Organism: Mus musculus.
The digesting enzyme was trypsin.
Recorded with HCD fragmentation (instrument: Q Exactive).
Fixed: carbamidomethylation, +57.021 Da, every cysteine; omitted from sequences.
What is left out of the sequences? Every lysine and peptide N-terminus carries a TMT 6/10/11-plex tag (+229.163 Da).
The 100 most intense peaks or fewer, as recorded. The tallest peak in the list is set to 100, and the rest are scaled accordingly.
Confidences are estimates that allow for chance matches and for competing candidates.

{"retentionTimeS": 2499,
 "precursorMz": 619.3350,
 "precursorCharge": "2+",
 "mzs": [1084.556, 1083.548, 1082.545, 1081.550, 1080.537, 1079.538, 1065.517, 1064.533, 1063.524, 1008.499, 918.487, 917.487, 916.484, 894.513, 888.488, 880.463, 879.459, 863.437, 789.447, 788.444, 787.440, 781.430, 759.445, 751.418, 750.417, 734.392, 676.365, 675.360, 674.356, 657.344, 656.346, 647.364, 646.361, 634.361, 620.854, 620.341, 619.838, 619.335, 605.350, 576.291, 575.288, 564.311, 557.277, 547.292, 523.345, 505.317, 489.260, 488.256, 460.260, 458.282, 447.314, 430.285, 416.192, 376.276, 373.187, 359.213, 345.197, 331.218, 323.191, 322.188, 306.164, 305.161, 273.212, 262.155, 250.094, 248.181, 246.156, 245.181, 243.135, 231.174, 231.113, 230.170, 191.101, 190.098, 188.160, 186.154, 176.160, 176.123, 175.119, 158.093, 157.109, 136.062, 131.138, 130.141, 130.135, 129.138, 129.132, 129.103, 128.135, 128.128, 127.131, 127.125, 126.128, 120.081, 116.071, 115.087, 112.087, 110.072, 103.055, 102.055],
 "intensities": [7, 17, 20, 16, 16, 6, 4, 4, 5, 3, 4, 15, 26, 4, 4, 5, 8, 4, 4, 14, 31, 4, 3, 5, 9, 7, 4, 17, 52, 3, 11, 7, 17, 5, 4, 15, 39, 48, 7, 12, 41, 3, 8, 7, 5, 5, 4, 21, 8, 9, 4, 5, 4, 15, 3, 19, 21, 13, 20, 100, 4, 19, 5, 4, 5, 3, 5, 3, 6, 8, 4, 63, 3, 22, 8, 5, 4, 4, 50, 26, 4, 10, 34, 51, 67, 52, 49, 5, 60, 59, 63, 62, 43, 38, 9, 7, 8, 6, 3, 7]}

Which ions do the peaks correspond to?
175.12 (y1), 322.19 (y2), 564.31 (y4), 750.42 (y6), 879.46 (y7), 359.21 (b1), 488.26 (b2), 575.29 (b3), 674.36 (b4), 787.44 (b5), 916.48 (b6), 157.11 (y1-H2O), 158.09 (y1-NH3), 305.16 (y2-NH3), 646.36 (y5-NH3), 557.28 (b3-H2O), 656.35 (b4-H2O), 331.22 (a1), 460.26 (a2), 547.29 (a3), 759.45 (a5), 888.49 (a6), 619.34 (p++), 243.14 (int(LE)), 102.06 (Imm-E), 112.09 (Imm-R-NH3), 120.08 (Imm-F), 230.17 (intact tag), 126.13 (tag reporter), 127.13 (tag reporter), 127.13 (tag reporter), 128.13 (tag reporter), 128.14 (tag reporter), 129.13 (tag reporter), 129.14 (tag reporter), 130.14 (tag reporter), 130.14 (tag reporter), 131.14 (tag reporter), 176.12 (y1 isotope), 231.17 (intact tag isotope), 306.16 (y2-NH3 isotope), 323.19 (y2 isotope), 489.26 (b2 isotope), 576.29 (b3 isotope), 619.84 (p++ isotope), 620.34 (p++ 2nd isotope), 647.36 (y5-NH3 isotope), 657.34 (b4-H2O isotope), 675.36 (b4 isotope), 676.37 (b4 2nd isotope), 751.42 (y6 isotope), 788.44 (b5 isotope), 789.45 (b5 2nd isotope), 880.46 (y7 isotope), 917.49 (b6 isotope), 918.49 (b6 2nd isotope)

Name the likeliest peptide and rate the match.
EQ[+0.9840]SVLEFR
Confidence: 99%